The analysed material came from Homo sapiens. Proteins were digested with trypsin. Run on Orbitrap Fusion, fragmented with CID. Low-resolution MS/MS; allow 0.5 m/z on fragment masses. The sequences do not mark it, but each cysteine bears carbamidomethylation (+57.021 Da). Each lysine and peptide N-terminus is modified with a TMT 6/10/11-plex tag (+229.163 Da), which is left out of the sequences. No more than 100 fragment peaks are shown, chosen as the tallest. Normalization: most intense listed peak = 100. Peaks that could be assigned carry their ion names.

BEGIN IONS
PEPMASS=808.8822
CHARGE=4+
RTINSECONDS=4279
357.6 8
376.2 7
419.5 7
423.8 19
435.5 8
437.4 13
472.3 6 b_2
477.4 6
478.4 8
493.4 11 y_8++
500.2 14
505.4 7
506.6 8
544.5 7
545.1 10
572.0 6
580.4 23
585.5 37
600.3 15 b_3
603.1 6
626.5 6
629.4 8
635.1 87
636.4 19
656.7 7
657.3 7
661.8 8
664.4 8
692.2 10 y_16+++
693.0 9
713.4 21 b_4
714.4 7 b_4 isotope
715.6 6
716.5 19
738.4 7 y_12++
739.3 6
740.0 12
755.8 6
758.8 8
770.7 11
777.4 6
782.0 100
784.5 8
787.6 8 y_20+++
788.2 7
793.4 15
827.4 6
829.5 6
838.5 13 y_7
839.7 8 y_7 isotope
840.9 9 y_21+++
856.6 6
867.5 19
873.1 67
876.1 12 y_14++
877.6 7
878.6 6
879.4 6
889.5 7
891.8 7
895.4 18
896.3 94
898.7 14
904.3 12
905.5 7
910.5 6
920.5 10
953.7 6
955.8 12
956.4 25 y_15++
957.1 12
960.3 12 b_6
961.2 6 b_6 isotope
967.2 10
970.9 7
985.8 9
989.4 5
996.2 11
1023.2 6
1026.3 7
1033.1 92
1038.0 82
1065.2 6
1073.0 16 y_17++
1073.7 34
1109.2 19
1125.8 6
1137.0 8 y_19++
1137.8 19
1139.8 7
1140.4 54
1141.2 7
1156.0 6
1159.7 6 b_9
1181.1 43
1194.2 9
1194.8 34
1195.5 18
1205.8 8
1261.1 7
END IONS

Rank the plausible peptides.
IEQLCSGAAYCQFMDMLFPGCVHLR (prob. 99%)